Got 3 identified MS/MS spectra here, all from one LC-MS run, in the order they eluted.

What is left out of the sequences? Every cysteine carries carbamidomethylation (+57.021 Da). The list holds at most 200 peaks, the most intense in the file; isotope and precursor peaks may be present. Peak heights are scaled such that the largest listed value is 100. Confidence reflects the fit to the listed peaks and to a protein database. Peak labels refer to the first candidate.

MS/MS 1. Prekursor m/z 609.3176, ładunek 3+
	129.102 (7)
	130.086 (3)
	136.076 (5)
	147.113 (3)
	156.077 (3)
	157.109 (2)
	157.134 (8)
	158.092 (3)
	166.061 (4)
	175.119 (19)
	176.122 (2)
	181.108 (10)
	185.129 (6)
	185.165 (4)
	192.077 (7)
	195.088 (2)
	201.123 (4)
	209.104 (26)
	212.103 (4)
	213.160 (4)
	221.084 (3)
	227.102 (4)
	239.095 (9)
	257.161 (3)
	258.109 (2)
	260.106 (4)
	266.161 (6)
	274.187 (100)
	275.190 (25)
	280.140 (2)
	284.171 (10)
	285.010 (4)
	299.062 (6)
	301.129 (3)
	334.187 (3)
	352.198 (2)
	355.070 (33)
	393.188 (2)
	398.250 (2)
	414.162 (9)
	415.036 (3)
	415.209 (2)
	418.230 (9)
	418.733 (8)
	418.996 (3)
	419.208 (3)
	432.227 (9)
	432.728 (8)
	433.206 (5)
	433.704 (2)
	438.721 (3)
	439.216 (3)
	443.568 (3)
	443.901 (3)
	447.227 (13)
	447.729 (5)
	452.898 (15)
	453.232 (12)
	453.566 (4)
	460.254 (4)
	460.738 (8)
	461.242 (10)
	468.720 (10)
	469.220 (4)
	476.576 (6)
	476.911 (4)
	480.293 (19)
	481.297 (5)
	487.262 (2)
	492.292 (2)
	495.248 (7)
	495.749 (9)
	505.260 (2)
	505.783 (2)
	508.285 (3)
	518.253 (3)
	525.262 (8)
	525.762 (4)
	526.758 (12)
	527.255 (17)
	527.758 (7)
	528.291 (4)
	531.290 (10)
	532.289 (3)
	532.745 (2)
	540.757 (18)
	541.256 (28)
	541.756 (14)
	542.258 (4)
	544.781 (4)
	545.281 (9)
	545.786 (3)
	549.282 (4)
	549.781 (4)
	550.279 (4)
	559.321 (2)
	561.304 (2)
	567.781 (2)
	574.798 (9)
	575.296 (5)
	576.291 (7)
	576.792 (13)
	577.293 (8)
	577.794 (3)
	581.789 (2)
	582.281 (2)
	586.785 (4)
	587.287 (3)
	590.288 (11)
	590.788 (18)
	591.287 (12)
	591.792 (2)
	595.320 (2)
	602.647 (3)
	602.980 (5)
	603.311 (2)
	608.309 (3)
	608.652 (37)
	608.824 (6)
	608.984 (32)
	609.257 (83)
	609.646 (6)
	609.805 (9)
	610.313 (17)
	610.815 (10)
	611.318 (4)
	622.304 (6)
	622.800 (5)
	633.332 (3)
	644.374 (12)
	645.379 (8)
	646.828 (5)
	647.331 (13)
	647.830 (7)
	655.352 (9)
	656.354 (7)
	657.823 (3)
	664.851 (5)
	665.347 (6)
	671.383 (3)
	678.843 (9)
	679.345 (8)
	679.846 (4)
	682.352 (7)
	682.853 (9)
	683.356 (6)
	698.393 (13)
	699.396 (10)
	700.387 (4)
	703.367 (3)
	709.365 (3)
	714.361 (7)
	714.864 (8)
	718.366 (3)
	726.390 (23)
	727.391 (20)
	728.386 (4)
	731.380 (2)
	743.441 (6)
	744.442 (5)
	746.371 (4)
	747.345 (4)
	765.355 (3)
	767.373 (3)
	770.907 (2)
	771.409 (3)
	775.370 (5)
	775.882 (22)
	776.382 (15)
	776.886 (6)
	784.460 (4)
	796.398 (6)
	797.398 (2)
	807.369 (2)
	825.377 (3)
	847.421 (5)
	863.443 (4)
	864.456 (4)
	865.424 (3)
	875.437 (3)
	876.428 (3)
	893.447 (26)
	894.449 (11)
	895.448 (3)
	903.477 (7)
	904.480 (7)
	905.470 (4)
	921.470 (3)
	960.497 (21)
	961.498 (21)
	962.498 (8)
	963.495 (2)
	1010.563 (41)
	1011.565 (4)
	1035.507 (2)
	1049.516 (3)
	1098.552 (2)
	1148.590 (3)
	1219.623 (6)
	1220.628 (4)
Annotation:
* 157.109 = y1-H2O
* 158.092 = y1-NH3
* 175.119 = y1
* 176.122 = y1 isotope
* 257.161 = y2-NH3
* 258.109 = internal AAD
* 274.187 = y2
* 275.190 = y2 isotope
* 398.250 = b4
* 432.227 = b8^2
* 432.728 = b8^2 isotope
* 460.254 = y4
* 460.738 = b9^2
* 461.242 = b9^2 isotope
* 531.290 = y5
* 532.289 = y5 isotope
* 540.757 = b10^2
* 541.256 = b10^2 isotope
* 541.756 = b10^2 2nd isotope
* 542.258 = b10^2 3rd isotope
* 549.282 = y10^2
* 549.781 = y10^2 isotope
* 550.279 = y10^2 2nd isotope
* 576.291 = y11-NH3^2
* 576.792 = y11-NH3^2 isotope
* 577.293 = y11-NH3^2 2nd isotope
* 577.794 = y11-NH3^2 3rd isotope
* 590.288 = b11^2
* 590.788 = b11^2 isotope
* 591.287 = b11^2 2nd isotope
* 591.792 = b11^2 3rd isotope
* 602.647 = precursor-NH3^3
* 602.980 = precursor-NH3^3 isotope
* 603.311 = precursor-NH3^3 2nd isotope
* 644.374 = y6
* 645.379 = y6 isotope
* 646.828 = b12^2
* 647.331 = b12^2 isotope
* 647.830 = b12^2 2nd isotope
* 655.352 = b6
* 656.354 = b6 isotope
* 682.352 = b13^2
* 682.853 = b13^2 isotope
* 683.356 = b13^2 2nd isotope
* 698.393 = a7
* 699.396 = a7 isotope
* 709.365 = b7-NH3
* 726.390 = b7
* 727.391 = b7 isotope
* 743.441 = y7
* 744.442 = y7 isotope
* 775.370 = b15^2
* 863.443 = b8
* 903.477 = y8
* 904.480 = y8 isotope
* 960.497 = y9
* 961.498 = y9 isotope
* 962.498 = y9 2nd isotope
* 963.495 = y9 3rd isotope
Putative IDs:
#1 RAGLEQAHGCVLAADVR via the M+3 peak: secure, 99%
Chemical formula: C75H127N27O24S
Matched intensity: 38%
Organism: Frankia alni
Residues the ladder does not order: R1-L4, E5-Q6, A14-D15

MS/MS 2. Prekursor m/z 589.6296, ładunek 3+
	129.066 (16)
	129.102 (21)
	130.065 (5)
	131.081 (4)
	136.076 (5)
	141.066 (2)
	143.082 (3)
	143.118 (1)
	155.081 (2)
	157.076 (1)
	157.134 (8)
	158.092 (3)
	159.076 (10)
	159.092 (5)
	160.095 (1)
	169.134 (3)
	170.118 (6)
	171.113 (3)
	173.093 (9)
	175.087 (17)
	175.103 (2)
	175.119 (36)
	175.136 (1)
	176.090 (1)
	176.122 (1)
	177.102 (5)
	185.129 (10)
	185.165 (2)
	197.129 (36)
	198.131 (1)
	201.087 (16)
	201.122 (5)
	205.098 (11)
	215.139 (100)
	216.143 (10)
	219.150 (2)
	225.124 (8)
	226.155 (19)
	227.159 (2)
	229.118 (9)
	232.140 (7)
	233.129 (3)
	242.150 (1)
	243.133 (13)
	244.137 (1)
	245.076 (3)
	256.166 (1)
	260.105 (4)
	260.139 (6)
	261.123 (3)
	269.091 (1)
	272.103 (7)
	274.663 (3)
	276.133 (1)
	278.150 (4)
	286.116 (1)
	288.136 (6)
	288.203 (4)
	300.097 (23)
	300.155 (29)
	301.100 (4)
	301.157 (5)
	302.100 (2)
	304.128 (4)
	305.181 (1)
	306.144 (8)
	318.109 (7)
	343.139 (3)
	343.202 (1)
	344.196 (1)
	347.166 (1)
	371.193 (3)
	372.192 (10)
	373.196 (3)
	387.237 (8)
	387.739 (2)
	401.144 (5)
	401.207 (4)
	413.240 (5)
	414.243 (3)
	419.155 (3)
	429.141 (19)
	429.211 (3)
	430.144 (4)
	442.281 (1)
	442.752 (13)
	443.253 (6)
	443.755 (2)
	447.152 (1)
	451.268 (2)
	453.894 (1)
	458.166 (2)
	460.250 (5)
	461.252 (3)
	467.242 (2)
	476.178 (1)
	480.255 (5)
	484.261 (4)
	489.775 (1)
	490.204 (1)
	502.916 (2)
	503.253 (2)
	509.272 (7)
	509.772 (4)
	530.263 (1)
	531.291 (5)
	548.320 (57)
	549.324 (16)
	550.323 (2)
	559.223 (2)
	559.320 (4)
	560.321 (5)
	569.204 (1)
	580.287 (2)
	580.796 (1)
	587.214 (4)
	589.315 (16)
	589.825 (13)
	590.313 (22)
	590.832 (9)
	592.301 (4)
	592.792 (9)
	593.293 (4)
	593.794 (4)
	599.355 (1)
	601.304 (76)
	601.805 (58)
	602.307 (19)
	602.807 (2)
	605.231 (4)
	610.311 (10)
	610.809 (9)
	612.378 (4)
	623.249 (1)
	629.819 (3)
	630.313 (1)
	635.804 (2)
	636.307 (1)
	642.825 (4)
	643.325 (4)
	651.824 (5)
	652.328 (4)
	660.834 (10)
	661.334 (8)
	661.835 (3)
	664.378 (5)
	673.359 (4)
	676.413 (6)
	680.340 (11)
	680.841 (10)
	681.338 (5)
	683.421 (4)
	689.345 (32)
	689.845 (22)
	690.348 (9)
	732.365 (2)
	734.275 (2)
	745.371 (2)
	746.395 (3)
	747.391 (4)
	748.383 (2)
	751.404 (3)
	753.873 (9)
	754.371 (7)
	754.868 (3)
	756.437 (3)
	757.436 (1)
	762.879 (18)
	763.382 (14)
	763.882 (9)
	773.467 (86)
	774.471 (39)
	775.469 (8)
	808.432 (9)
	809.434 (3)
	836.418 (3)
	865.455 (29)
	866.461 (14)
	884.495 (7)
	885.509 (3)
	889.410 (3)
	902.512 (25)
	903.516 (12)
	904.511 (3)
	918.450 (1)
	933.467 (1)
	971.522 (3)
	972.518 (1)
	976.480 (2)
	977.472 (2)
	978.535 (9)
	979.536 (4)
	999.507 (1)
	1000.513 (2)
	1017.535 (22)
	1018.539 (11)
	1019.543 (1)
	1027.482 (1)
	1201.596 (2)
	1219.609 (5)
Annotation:
* 131.081 = internal GT-CO
* 136.076 = imm. Y
* 141.066 = internal GT-H2O
* 158.092 = y1-NH3
* 159.076 = internal GT
* 159.092 = imm. W
* 160.095 = imm. W isotope
* 175.119 = y1
* 176.122 = y1 isotope
* 177.102 = internal FG-CO
* 205.098 = internal FG
* 215.139 = a2
* 216.143 = a2 isotope
* 225.124 = b2-H2O
* 226.155 = internal PK
* 227.159 = internal PK isotope
* 233.129 = internal PY-CO
* 243.133 = b2
* 244.137 = b2 isotope
* 245.076 = internal DE
* 261.123 = internal PY
* 274.663 = y4^2
* 276.133 = internal TW(ox)-CO
* 288.136 = internal FGT-H2O
* 288.203 = y2
* 304.128 = internal TW(ox)
* 306.144 = internal FGT
* 318.109 = internal W(ox)D
* 372.192 = b3-H2O
* 373.196 = b3-H2O isotope
* 387.237 = y6^2
* 387.739 = y6^2 isotope
* 401.144 = internal TW(ox)D-H2O
* 419.155 = internal TW(ox)D
* 429.141 = internal W(ox)DE-H2O
* 429.211 = b4-H2O
* 430.144 = internal W(ox)DE-H2O isotope
* 442.752 = y7-H2O^2
* 443.253 = y7-H2O^2 isotope
* 443.755 = y7-H2O^2 2nd isotope
* 447.152 = internal W(ox)DE
* 451.268 = y3
* 476.178 = internal GTW(ox)D
* 509.272 = y8^2
* 509.772 = y8^2 isotope
* 530.263 = b5-H2O
* 531.291 = y4-NH3
* 548.320 = y4
* 549.324 = y4 isotope
* 550.323 = y4 2nd isotope
* 599.355 = internal PKPYI
* 601.304 = y9-H2O^2
* 601.805 = y9-H2O^2 isotope
* 602.307 = y9-H2O^2 2nd isotope
* 602.807 = y9-H2O^2 3rd isotope
* 610.311 = y9^2
* 610.809 = y9^2 isotope
* 651.824 = y10-H2O^2
* 652.328 = y10-H2O^2 isotope
* 660.834 = y10^2
* 661.334 = y10^2 isotope
* 661.835 = y10^2 2nd isotope
* 676.413 = y5
* 680.340 = y11-H2O^2
* 680.841 = y11-H2O^2 isotope
* 681.338 = y11-H2O^2 2nd isotope
* 689.345 = y11^2
* 689.845 = y11^2 isotope
* 690.348 = y11^2 2nd isotope
* 753.873 = y12-H2O^2
* 754.371 = y12-H2O^2 isotope
* 754.868 = y12-H2O^2 2nd isotope
* 756.437 = y6-NH3
* 757.436 = y6-NH3 isotope
* 762.879 = y12^2
* 763.382 = y12^2 isotope
* 763.882 = y12^2 2nd isotope
* 773.467 = y6
* 774.471 = y6 isotope
* 775.469 = y6 2nd isotope
* 884.495 = y7-H2O
* 902.512 = y7
* 903.516 = y7 isotope
* 1000.513 = y8-NH3
* 1017.535 = y8
* 1018.539 = y8 isotope
* 1019.543 = y8 2nd isotope
* 1201.596 = y9-H2O
* 1219.609 = y9
Putative IDs:
#1 EIFGTW(ox)DEPKPYIR: probable, 90%
Chemical formula: C83H119N19O24
Matched intensity: 64%
Organism: Frankia alni
Residues the ladder does not order: E1-I2

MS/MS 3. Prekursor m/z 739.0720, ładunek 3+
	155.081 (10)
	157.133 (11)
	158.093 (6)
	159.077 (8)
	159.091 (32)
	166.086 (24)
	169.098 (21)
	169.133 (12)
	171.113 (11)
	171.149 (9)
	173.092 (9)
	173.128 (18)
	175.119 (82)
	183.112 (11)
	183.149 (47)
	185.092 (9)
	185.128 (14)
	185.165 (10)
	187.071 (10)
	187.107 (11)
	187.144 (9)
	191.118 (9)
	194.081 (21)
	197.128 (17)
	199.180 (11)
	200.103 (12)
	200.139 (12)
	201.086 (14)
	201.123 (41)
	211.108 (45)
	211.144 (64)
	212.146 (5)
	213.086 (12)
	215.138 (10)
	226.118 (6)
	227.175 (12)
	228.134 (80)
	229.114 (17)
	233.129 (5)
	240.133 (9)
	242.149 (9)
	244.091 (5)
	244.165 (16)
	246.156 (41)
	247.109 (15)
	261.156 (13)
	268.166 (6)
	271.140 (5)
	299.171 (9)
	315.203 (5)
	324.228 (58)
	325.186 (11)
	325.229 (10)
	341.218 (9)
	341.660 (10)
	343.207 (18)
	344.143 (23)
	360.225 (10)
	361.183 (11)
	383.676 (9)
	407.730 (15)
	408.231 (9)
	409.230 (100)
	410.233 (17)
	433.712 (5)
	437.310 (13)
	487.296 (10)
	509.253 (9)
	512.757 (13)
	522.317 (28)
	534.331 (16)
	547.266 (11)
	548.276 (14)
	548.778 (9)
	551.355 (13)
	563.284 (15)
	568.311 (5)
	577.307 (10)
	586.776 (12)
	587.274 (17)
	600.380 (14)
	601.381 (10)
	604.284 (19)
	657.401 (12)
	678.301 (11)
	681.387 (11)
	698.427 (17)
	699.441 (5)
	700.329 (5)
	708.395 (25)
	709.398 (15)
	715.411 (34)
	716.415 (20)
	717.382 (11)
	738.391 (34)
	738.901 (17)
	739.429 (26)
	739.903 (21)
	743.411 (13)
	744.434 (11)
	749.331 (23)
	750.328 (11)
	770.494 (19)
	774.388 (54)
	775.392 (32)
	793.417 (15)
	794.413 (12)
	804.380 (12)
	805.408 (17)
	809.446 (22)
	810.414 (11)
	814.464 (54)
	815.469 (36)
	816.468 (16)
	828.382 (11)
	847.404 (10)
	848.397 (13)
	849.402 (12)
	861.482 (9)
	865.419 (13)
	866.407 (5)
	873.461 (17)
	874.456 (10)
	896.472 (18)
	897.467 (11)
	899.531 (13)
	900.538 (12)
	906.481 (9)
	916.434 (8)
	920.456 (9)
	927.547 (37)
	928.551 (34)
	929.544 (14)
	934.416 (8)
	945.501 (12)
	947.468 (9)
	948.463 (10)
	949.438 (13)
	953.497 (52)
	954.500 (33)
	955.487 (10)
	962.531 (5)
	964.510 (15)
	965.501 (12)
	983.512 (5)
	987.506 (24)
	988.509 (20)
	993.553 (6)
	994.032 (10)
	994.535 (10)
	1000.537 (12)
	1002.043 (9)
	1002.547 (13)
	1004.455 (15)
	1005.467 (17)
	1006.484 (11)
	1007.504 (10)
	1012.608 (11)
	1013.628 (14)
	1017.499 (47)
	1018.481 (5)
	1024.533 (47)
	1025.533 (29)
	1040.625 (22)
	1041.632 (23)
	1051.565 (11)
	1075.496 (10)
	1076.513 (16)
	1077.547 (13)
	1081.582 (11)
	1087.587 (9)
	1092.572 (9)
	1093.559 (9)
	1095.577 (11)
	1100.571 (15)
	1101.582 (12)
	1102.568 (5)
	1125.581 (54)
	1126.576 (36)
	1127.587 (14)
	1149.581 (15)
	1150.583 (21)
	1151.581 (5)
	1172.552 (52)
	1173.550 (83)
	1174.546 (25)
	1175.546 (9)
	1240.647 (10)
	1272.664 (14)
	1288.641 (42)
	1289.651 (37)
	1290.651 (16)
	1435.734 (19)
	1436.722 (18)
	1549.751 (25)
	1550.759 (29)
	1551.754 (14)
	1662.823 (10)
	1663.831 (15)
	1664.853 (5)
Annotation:
* 158.093 = y1-NH3
* 159.091 = imm. W
* 175.119 = y1
* 200.139 = a2
* 211.108 = b2-NH3
* 228.134 = b2
* 324.228 = internal PLL
* 325.186 = b3
* 325.229 = internal PLL isotope
* 341.218 = internal LLN
* 409.230 = y3
* 410.233 = y3 isotope
* 437.310 = internal PLLL
* 522.317 = y4
* 534.331 = b5-NH3
* 551.355 = b5
* 698.427 = internal PLLLNF
* 708.395 = y5
* 709.398 = y5 isotope
* 809.446 = y6
* 896.472 = y7
* 953.497 = y8
* 954.500 = y8 isotope
* 1007.504 = y9-NH3
* 1024.533 = y9
* 1025.533 = y9 isotope
* 1125.581 = y10
* 1126.576 = y10 isotope
* 1127.587 = y10 2nd isotope
* 1288.641 = y11
* 1289.651 = y11 isotope
* 1290.651 = y11 2nd isotope
* 1549.751 = y13
* 1550.759 = y13 isotope
* 1551.754 = y13 2nd isotope
* 1662.823 = y14
* 1663.831 = y14 isotope
Putative IDs:
#1 VQPLLLNFYTAGSTWLPHR via the M+2 peak: probable, 95%
Chemical formula: C105H157N27O26
Matched intensity: 30%
Organism: Frankia alni
Residues the ladder does not order: V1-Q2, N7-F8, P17-H18

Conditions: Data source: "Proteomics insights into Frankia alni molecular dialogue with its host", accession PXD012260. This one is from Frankia alni ACN14a. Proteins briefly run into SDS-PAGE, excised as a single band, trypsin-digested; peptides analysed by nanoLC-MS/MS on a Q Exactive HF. Recorded for this sample: strain: ACN14a. Digestion protease: trypsin.